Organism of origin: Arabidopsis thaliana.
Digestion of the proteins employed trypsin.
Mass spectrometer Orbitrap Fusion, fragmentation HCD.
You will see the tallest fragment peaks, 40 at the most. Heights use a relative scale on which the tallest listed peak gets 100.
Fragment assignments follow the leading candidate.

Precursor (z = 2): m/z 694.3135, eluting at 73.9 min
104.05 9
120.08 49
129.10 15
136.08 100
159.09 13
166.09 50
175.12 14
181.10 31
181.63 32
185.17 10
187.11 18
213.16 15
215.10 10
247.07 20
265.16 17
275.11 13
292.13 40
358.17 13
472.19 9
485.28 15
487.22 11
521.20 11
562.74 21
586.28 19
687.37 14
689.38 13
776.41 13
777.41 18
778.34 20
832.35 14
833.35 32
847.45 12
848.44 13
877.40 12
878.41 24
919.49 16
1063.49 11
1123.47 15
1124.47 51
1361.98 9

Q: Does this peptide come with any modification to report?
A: The answer is no.

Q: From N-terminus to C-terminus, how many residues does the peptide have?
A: 11 amino acid residues.

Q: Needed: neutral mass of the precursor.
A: Taking the proton mass 1.00728 off the m/z and then multiplying by 2 gives 1386.612 Da.

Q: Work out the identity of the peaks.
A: imm. Y = 136.08, y1 = 166.09, imm. F = 120.08, b2 = 292.13, b6 = 778.34, y2 = 265.16, b9 = 1123.47, b2-NH3 = 275.11, NDK internal = 358.17, b7 = 877.40, b4 = 521.20, NDKE internal = 487.22, imm. M = 104.05

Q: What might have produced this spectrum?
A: YQNDKEVMDVF (prob. 0.99)

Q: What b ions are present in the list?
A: b2, b4, b6, b7 and b9.

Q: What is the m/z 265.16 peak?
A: The ion at m/z 265.16 is y2, corresponding to the last 2 residues (VF), charge 1+.

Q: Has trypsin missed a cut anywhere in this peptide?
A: Missed cleavage count: 1; located after K5.

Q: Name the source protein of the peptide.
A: Protein TIC 40, chloroplastic (TIC40, Q9FMD5), residues 425 to 435; it is shared, with other genes numbering 2.